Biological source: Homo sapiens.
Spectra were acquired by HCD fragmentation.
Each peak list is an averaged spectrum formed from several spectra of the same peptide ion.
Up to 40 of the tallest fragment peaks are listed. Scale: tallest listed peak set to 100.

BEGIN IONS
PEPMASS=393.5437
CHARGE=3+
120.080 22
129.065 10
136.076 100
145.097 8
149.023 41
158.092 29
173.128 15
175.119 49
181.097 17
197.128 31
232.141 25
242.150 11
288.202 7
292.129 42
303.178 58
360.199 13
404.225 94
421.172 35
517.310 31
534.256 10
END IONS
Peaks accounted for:
129.065 → AG internal
136.076 → immonium Y
158.092 → y1-NH3
175.119 → y1
232.141 → y2
242.150 → LQ internal
292.129 → b2
303.178 → y3
404.225 → y4
421.172 → b3
517.310 → y5
534.256 → b4
Best match: YQELQITAGR (prob. 0.99)
PTMs: none | Formula: C51H83N15O17 | Calculated monoisotopic mass: 1177.6091 Da | Share of listed intensity explained: 76% | Bonds covered: 8 of 9 | Protein: Keratin, type II cytoskeletal 1b (KRT77, Q7Z794) | Protein's organism: Homo sapiens | Stretches of unproven order: Y1-Q2